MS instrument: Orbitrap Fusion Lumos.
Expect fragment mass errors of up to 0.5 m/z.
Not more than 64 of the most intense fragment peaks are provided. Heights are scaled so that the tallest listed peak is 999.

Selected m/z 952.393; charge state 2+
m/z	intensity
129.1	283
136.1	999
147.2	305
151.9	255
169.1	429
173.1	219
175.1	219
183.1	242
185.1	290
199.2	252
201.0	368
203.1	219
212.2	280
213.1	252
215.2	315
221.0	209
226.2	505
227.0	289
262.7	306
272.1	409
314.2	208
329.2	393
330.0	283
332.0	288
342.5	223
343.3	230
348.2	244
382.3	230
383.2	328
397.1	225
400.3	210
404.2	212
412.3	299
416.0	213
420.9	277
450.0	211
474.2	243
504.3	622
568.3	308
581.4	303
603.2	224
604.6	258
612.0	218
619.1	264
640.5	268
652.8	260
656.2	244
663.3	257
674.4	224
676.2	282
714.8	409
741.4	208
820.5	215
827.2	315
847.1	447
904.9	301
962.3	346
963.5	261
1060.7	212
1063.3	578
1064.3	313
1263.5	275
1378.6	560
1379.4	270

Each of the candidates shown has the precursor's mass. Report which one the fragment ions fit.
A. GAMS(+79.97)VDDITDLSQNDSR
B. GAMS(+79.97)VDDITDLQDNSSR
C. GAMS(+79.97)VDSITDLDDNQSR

Answer: C

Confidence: 98%
Peaks accounted for: 129.1 = b2, 175.1 = y1, 329.2 = b4-H3PO4, 504.3 = y4, 619.1 = y5, 847.1 = y7, 962.3 = y8, 963.5 = y8 13C, 1063.3 = y9, 1064.3 = y9 13C, 1263.5 = y11, 1378.6 = y12, 1379.4 = y12 13C